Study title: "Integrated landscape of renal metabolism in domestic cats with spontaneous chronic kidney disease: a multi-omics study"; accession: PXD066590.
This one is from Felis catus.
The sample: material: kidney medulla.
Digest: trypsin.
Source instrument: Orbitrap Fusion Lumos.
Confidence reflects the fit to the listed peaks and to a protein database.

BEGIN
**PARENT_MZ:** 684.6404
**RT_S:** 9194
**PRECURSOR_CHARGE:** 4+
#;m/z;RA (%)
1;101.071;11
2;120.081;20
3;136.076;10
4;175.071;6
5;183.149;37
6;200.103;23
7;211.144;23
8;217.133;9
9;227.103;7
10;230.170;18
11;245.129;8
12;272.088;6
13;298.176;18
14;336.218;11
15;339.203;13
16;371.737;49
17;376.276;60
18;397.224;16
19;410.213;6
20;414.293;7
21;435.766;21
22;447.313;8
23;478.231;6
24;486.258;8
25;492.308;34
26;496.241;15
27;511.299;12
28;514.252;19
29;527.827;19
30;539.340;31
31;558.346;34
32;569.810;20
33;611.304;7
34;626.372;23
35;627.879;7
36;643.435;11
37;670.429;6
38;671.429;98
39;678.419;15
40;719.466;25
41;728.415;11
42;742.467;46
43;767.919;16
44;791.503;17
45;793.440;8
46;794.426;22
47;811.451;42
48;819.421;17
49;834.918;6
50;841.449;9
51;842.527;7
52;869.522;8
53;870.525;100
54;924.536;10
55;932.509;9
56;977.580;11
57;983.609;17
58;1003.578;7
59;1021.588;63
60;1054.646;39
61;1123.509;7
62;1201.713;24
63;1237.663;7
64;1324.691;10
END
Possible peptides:
#1 [+229.1629]-LASGLAQLAFPLSSEPIQGSYK[+229.1629]: 0.99
Modifications: a TMT 6/10/11-plex tag on the N-terminus and a TMT 6/10/11-plex tag on K22 | Formula: C120[13C]8H205N27[15N]2O36 | Error: +0.5 ppm | Intensity explained: 74% | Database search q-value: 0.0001 | From protein: Alpha-2-macroglobulin (A2M, A0ABI7YCN6) | Observed mass: 2734.532 Da
Peak identities:
| m/z | ion |
|---|---|
| 870.53 | b7 |
| 671.43 | b5 |
| 1021.59 | y7 |
| 376.28 | y1 |
| 742.47 | b6 |
| 811.45 | y5 |
| 1054.65 | b9 |
| 183.15 | internal PL-28 |
| 558.35 | b4 |
| 539.34 | y2 |
| 1201.71 | b10 |
| 211.14 | internal PL |
| 626.37 | y3 |
| 200.10 | internal AQ |
| 794.43 | y5-17 |
| 120.08 | Imm-F |
| 514.25 | internal PLSSE |
| 230.17 | tag ion |
| 298.18 | internal PLS |
| 983.61 | b8 |
| 767.92 | y12^2 |
| 397.22 | y5-18^2 |
| 339.20 | internal PIQ |
| 511.30 | y7^2 |
| 101.07 | Imm-Q |
| 643.44 | a5 |
| 924.54 | y6 |
| 1324.69 | y10 |
| 136.08 | Imm-Y |
| 841.45 | y13^2 |
| 217.13 | internal FP-28 |
| 245.13 | internal FP |
| 793.44 | y5-18 |
| 611.30 | internal PLSSEP |
| 1237.66 | y9 |
| 842.53 | a7 |
| 414.29 | b2 |
| 1003.58 | y7-18 |
| 227.10 | internal EP |
| 175.07 | internal SS |